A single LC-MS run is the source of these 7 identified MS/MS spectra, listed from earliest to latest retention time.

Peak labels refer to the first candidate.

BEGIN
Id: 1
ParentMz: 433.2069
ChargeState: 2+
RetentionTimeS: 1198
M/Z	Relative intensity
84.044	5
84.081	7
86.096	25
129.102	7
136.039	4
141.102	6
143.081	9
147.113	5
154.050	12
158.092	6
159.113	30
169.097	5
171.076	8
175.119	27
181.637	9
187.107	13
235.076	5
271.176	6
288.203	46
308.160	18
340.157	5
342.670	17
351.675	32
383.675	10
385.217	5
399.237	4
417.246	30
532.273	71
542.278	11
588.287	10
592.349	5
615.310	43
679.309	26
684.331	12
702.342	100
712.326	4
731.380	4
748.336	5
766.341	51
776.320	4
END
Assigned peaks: 84.044 (imm. E-18), 86.096 (imm. L/I), 158.092 (y(1)-17), 159.113 (a(2)), 169.097 (b(2)-18), 175.119 (y(1)), 187.107 (b(2)), 235.076 (int(SM[+15.9949])), 271.176 (y(2)-17), 288.203 (y(2)), 308.160 (y(5)-64(2+)), 340.157 (y(5)(2+)), 351.675 (y(6)-64(2+)), 383.675 (y(6)(2+)), 399.237 (y(3)-18), 417.246 (y(3)), 532.273 (y(4)), 615.310 (y(5)-64), 679.309 (y(5)), 702.342 (y(6)-64), 748.336 (y(6)-18), 766.341 (y(6))
Suggested sequence: VSM[+15.9949]DELR (0.90); else VSM[+15.9949]DEIR (0.05)
Modified residues: oxidation on M3
Monoisotopic mass: 864.4011 Da
Matched intensity: 80%
Cleavages seen: 6 of 6
Stretches of unproven order: none

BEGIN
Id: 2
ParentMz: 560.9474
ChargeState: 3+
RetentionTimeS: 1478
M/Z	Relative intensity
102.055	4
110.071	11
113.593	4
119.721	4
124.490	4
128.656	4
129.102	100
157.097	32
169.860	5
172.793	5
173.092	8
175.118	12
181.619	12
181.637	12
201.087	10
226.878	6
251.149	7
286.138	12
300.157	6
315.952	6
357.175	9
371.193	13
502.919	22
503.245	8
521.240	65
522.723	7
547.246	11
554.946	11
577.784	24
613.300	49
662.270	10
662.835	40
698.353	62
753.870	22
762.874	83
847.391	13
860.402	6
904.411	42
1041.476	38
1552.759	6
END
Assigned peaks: 102.055 (imm. E), 110.071 (imm. H), 129.102 (a(2)), 157.097 (b(2)), 173.092 (int(EA-28)), 175.118 (y(1)), 201.087 (int(EA)), 251.149 (int(IH)), 286.138 (b(3)), 300.157 (int(VEA)), 357.175 (b(4)), 371.193 (int(EAVA)), 521.240 (y(9)(2+)), 547.246 (y(4)), 554.946 (precursor-18(3+)), 577.784 (y(10)(2+)), 613.300 (y(11)(2+)), 662.270 (y(5)), 662.835 (y(12)(2+)), 698.353 (y(13)(2+)), 753.870 (b(15)(2+)), 762.874 (y(14)(2+)), 847.391 (y(7)), 904.411 (y(8)), 1041.476 (y(9))
Suggested sequence: GVEAVAIHGGKDQEDR (0.99)
Modified residues: none
Monoisotopic mass: 1679.8227 Da
Matched intensity: 86%
Cleavages seen: 11 of 15
Stretches of unproven order: G1-V2, G10-K11, Q13-D15

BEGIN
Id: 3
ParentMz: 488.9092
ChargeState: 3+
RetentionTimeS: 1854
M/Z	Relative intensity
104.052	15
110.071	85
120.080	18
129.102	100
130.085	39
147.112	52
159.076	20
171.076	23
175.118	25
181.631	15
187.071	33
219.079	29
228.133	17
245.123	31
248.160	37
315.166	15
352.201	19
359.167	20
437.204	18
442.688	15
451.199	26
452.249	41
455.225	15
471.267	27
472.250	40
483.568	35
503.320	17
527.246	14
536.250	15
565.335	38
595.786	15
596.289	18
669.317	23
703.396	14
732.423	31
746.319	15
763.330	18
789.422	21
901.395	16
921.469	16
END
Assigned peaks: 104.052 (imm. M), 110.071 (imm. H), 120.080 (imm. F), 129.102 (y(1)-18), 130.085 (y(1)-17), 147.112 (y(1)), 248.160 (y(2)), 315.166 (b(3)), 452.249 (y(4)), 527.246 (b(5)-18), 565.335 (y(5)), 763.330 (b(7)), 789.422 (y(7))
Suggested sequence: KGEETMSHIGFTK (0.99)
Modified residues: none
Monoisotopic mass: 1463.7079 Da
Matched intensity: 46%
Cleavages seen: 7 of 12
Stretches of unproven order: K1-E3, E4-M6, G10-F11

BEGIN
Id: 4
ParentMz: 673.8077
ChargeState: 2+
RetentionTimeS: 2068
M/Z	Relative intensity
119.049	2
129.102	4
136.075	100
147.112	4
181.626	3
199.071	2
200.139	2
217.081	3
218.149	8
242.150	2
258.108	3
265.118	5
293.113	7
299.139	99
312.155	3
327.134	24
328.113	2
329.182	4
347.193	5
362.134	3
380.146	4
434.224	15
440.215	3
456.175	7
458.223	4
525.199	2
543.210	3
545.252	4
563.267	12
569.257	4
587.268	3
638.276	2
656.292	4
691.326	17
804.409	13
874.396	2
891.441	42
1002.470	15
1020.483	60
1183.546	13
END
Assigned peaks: 129.102 (y(1)-18), 136.075 (imm. Y), 147.112 (y(1)), 199.071 (int(ES-18)), 200.139 (y(2)-18), 217.081 (int(ES)), 218.149 (y(2)), 242.150 (int(LQ)), 258.108 (int(QE)), 265.118 (int(YE-28)), 293.113 (int(YE)), 299.139 (a(2)), 327.134 (b(2)), 329.182 (y(3)-18), 347.193 (y(3)), 362.134 (int(YES-18)), 380.146 (int(YES)), 434.224 (y(4)), 456.175 (b(3)), 458.223 (int(ESLQ)), 525.199 (b(4)-18), 543.210 (b(4)), 545.252 (y(5)-18), 563.267 (y(5)), 638.276 (b(5)-18), 656.292 (b(5)), 691.326 (y(6)), 804.409 (y(7)), 891.441 (y(8)), 1002.470 (y(9)-18), 1020.483 (y(9)), 1183.546 (y(10))
Suggested sequence: YYESLQESEAK (0.99)
Modified residues: none
Monoisotopic mass: 1345.6038 Da
Matched intensity: 96%
Cleavages seen: 10 of 10
Stretches of unproven order: none

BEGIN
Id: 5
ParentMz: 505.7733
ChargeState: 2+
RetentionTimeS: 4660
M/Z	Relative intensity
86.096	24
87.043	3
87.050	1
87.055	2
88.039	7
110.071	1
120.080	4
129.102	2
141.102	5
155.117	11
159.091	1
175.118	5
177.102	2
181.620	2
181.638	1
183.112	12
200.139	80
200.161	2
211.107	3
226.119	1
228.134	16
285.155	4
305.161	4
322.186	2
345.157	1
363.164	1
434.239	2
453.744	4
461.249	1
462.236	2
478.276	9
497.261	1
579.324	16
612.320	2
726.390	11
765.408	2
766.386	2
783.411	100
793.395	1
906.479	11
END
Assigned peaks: 86.096 (imm. L/I), 87.055 (a(1)), 120.080 (imm. F), 175.118 (y(1)), 200.139 (a(2)), 211.107 (b(2)-17), 228.134 (b(2)), 285.155 (b(3)), 305.161 (y(2)-17), 322.186 (y(2)), 363.164 (int(GFTG)), 461.249 (y(4)-17), 478.276 (y(4)), 497.261 (precursor-17(2+)), 579.324 (y(5)), 726.390 (y(6)), 765.408 (y(7)-18), 766.386 (y(7)-17), 783.411 (y(7))
Suggested sequence: NIGFTGVFR (0.99)
Modified residues: none
Monoisotopic mass: 1009.5345 Da
Matched intensity: 79%
Cleavages seen: 6 of 8
Stretches of unproven order: N1-I2, G6-V7

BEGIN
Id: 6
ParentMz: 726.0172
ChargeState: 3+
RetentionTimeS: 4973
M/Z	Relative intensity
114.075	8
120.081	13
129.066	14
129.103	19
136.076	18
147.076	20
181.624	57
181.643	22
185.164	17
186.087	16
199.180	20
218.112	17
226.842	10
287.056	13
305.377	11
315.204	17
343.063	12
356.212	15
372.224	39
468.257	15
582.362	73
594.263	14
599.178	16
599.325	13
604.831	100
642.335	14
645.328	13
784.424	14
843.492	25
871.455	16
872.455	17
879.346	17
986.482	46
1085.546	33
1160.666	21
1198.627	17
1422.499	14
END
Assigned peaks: 129.103 (y(1)-18), 136.076 (imm. Y), 186.087 (b(2)), 315.204 (y(3)), 372.224 (y(4)), 582.362 (y(6)), 784.424 (y(8)), 871.455 (y(9)), 872.455 (y(9) M+1), 879.346 (b(9)), 986.482 (y(10)), 1085.546 (y(11)), 1198.627 (y(12))
Suggested sequence: NAAEGSYDAVIVDSSDPIGPAK (0.90)
Modified residues: none
Monoisotopic mass: 2175.0332 Da
Matched intensity: 41%
Cleavages seen: 10 of 21
Stretches of unproven order: N1-A2, A3-A9, S15-D16, P17-I18, P20-K22

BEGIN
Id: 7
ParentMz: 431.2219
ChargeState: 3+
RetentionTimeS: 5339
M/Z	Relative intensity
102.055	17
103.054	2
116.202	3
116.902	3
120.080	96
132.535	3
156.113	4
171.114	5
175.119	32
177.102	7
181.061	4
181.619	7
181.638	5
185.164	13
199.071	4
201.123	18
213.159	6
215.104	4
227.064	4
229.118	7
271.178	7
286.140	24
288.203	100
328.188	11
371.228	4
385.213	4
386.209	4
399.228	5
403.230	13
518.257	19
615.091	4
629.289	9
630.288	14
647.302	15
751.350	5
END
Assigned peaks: 102.055 (imm. E), 120.080 (imm. F), 171.114 (int(LG)), 175.119 (y(1)), 185.164 (a(2)), 201.123 (int(DL-28)), 213.159 (b(2)), 215.104 (int(VD)), 229.118 (int(DL)), 271.178 (y(2)-17), 286.140 (int(DLG)), 288.203 (y(2)), 328.188 (b(3)), 403.230 (y(3)), 518.257 (y(4)), 629.289 (y(5)-18), 647.302 (y(5))
Suggested sequence: LVDLGFEDDIR (0.99)
Modified residues: none
Monoisotopic mass: 1290.6456 Da
Matched intensity: 82%
Cleavages seen: 7 of 10
Stretches of unproven order: L1-V2, L4-F6

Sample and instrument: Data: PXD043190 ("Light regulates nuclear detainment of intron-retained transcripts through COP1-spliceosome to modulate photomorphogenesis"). Organism: Arabidopsis thaliana. The sample: genotype: DCS2 overexpression (YFP tag); treatment: immunoprecipitation bait DCS2 (YFP tag). Proteins were digested with trypsin. The fragmentation method was HCD, and the measurements were made on Orbitrap Fusion.